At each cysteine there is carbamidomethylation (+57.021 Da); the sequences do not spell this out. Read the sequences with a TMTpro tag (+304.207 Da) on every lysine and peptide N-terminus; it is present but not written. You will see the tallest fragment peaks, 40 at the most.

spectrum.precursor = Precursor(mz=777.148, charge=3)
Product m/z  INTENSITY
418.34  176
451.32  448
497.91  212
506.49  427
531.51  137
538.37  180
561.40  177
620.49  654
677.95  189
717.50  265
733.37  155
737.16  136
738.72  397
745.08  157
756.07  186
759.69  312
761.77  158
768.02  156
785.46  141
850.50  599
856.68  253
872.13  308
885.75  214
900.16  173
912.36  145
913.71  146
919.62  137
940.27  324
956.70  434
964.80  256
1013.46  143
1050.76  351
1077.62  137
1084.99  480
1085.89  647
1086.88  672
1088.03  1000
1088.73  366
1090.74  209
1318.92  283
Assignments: {"y1 +K": 451.32, "y3²⁺ +QK": 506.49, "y5²⁺ +LD": 620.49, "y6²⁺ +D": 677.95, "y10²⁺": 900.16, "y11²⁺ +L": 956.70, "b1 +I": 418.34, "b2 +L": 531.51, "b7": 1090.74, "b9 +LD": 1318.92, "b11²⁺ +QK": 940.27, "b4 or y7-H2O²⁺": 733.37}
Possible peptides:
1. ILTTIEDLDQKK [99%]
Modifications: only the fixed ones
Chemical formula: C86[13C]21H184N18[15N]6O31
Monoisotopic mass: 2328.4086 Da
Intensity explained: 30%
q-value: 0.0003
Source protein: Structural maintenance of chromosomes protein 2 (SMC2, O95347)
Taxon: Homo sapiens

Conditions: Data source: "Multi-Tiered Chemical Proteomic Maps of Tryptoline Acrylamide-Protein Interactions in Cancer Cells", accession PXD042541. Species: Homo sapiens. Recorded for this sample: strain: Ramos; material: cells. The sample was digested using trypsin. The method of fragmentation was CID. Fragment tolerance: 0.5 m/z.